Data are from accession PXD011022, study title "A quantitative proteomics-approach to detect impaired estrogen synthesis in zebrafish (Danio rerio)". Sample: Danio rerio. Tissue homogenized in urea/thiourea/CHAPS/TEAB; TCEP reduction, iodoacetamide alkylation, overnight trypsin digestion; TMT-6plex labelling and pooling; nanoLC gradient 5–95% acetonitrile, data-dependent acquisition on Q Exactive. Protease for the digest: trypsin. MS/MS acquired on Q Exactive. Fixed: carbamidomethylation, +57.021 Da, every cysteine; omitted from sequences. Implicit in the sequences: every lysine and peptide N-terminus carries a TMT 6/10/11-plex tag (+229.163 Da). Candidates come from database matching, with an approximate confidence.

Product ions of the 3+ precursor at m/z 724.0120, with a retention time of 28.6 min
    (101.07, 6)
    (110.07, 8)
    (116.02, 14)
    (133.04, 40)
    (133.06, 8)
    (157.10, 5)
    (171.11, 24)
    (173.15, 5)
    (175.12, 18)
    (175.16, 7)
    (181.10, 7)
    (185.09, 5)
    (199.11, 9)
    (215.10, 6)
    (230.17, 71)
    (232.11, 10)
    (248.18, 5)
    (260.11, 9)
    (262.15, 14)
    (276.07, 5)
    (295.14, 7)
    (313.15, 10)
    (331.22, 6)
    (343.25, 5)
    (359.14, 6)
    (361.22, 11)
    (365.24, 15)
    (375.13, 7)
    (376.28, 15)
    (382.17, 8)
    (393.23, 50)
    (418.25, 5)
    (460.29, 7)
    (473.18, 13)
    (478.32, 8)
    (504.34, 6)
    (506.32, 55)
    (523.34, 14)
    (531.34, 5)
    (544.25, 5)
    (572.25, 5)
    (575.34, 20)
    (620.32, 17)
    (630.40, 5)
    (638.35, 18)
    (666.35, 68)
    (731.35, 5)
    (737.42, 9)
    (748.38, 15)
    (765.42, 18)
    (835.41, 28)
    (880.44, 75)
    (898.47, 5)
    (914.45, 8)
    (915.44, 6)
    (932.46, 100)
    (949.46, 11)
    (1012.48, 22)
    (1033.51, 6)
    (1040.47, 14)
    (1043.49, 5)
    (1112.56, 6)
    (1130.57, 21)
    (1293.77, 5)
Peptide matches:
  YLCVDCPTPSQCVVSR (confidence 99%)
Modifications: only the fixed ones | Explained intensity: 84% | Bonds covered: 15 of 15 | Protein: Piwi-like protein 1 (piwil1, Q8UVX0)
Labelled peaks:
175.12	y1
262.15	y2
361.22	y3
460.29	y4
620.32	y5
748.38	y6
835.41	y7
932.46	y8
1033.51	y9
1130.57	y10
393.23	b1
506.32	b2
666.35	b3
765.42	b4
880.44	b5
1040.47	b6
731.35	y6-NH3
914.45	y8-H2O
915.44	y8-NH3
1112.56	y10-H2O
365.24	a1
478.32	a2
638.35	a3
737.42	a4
1012.48	a6
157.10	int PS-CO
171.11	int PT-CO
181.10	int PT-H2O
185.09	int PS
199.11	int PT
215.10	int VD
232.11	int CV-CO
260.11	int CV
276.07	int DC
295.14	int PSQ-H2O
313.15	int PSQ
359.14	int CPT
375.13	int CVD
473.18	int PSQC
572.25	int PSQCV
101.07	imm. Q
133.04	imm. C(cam)
230.17	tag ion